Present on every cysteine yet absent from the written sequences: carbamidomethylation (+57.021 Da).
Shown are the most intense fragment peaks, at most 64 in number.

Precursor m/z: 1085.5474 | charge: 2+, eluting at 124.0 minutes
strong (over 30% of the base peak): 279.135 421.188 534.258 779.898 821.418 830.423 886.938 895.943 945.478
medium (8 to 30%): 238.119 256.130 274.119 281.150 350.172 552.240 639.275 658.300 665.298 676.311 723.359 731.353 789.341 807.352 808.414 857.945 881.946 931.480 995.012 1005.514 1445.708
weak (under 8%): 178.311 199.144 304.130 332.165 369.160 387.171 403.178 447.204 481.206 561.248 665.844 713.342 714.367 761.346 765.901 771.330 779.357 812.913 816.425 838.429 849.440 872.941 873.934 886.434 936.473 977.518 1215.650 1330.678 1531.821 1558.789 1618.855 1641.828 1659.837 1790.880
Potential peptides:
  VDEHASPRIPIDDLTMVVY, 99%
Elemental formula: C96H152N24O31S
Bond coverage: 12 of 18
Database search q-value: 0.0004
Protein match: Cadherin-related family member 2 (CDHR2, Q9BYE9)
Location: 376-394
Organism: Homo sapiens
Neutral mass: 2169.080 Da
What each peak is: 281.15: y2, 1531.82: y13, 1618.86: y14, 481.21: b4, 552.24: b5, 639.28: b6, 1005.51: b9, 1215.65: b11, 1330.68: b12, 665.84: b12^2, 1445.71: b13, 723.36: b13^2, 1558.79: b14, 779.90: b14^2, 1659.84: b15, 830.42: b15^2, 1790.88: b16, 895.94: b16^2, 945.48: b17^2, 995.01: b18^2, 1641.83: b15-18, 821.42: b15-18^2, 886.94: b16-18^2, 936.47: b17-18^2, 977.52: a9, 199.14: int. VV, 238.12: int. ASP-18, 256.13: int. ASP, 332.17: int. TMV

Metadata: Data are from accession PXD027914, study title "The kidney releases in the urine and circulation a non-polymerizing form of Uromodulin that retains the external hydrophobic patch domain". The sample was prepared from Homo sapiens. Recorded for this sample: method: Orbitrap Fusion Lumos, chymotrypsin digest, EThcD. Proteolysis: chymotrypsin. Fragmentation was carried out by HCD.